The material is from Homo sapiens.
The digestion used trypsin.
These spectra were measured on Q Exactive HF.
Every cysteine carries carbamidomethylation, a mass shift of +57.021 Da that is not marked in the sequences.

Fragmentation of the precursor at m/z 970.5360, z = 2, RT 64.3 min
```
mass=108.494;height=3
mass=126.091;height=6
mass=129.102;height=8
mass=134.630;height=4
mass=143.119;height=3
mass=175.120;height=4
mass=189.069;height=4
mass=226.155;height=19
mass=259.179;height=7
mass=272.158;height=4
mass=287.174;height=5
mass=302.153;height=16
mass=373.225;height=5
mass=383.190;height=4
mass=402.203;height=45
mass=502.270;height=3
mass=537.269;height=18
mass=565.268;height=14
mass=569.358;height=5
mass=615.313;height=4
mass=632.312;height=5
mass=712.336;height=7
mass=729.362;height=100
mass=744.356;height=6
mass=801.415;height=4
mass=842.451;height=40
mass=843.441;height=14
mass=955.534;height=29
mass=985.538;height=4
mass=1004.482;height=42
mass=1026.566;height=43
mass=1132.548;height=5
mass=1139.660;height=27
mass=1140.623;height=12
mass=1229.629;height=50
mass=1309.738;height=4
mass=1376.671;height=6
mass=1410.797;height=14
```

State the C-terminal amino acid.
Arginine, symbol R.

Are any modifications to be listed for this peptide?
Yes. Present: acetylation on K7.

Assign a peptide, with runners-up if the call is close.
1. MGLVETK[Acetyl]LAIIPGGGGTQR: fairly high, 90%

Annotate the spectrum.
175.120: y1+, 632.312: y7+, 729.362: y8+, 842.451: y9+, 955.534: y10+, 1026.566: y11+, 1139.660: y12+, 1309.738: y13+, 1410.797: y14+, 189.069: b2+, 302.153: b3+, 801.415: b7+, 985.538: b9+, 712.336: y8-NH3+, 272.158: TK[Acetyl] internal, 126.091: K(ac)-NH3 immonium, 143.119: K(ac) immonium

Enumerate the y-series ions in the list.
y1, y7, y8, y9, y10, y11, y12, y13 and y14.

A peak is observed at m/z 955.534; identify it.
At m/z 955.534: y10+, corresponding to the last 10 residues (IIPGGGGTQR), charge 1+.

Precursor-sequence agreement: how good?
That is an error of +0.7 ppm, since the calculated m/z is 970.5353.

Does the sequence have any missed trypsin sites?
No missed sites.